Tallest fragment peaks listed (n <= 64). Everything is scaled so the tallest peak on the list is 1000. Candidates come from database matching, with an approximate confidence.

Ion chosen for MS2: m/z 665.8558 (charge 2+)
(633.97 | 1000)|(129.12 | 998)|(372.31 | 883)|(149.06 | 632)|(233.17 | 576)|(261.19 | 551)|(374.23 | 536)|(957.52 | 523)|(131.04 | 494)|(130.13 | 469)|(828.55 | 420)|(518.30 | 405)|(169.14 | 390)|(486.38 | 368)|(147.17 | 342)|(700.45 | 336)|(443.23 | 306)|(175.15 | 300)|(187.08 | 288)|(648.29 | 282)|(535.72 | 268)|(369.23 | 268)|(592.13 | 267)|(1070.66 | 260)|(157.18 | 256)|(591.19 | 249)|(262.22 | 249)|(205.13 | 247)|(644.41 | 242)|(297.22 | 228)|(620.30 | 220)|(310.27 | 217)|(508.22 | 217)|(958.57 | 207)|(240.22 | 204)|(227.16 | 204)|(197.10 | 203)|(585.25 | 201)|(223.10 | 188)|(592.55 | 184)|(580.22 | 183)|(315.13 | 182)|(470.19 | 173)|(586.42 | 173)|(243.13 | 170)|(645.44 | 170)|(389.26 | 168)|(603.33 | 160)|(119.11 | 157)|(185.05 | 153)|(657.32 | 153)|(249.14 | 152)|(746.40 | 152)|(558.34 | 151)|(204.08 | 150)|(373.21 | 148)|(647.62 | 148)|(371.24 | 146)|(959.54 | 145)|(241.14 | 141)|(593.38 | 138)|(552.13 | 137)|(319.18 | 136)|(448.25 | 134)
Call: M[Oxidation]LLEKDVNPGAK
Posterior probability: 99%
Chemical formula: C57H99N15O19S; Monoisotopic mass: 1329.6962 Da; Bonds covered: 9 of 11; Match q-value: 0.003; Organism: Mus musculus; Observed mass: 1329.697 Da; Peptide ends: one end was not made by the enzyme; Residues whose order the peaks leave open: P9-A11
Explained peaks: 147.17 = y1, 372.31 = y4, 486.38 = y5, 700.45 = y7, 828.55 = y8, 957.52 = y9, 1070.66 = y10, 592.55 = y11 2+, 261.19 = b2, 374.23 = b3, 746.40 = b6, 129.12 = y1-H2O, 243.13 = b2-H2O, 233.17 = a2, 603.33 = a5, 373.21 = y4 isotope, 958.57 = y9 isotope

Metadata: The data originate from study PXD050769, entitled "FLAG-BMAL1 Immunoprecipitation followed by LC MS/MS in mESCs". Origin (species): Mus musculus. Protease for the digest: trypsin. The measurements used LTQ Orbitrap as the mass spectrometer and HCD for fragmentation. Low-resolution MS/MS; allow 0.5 m/z on fragment masses.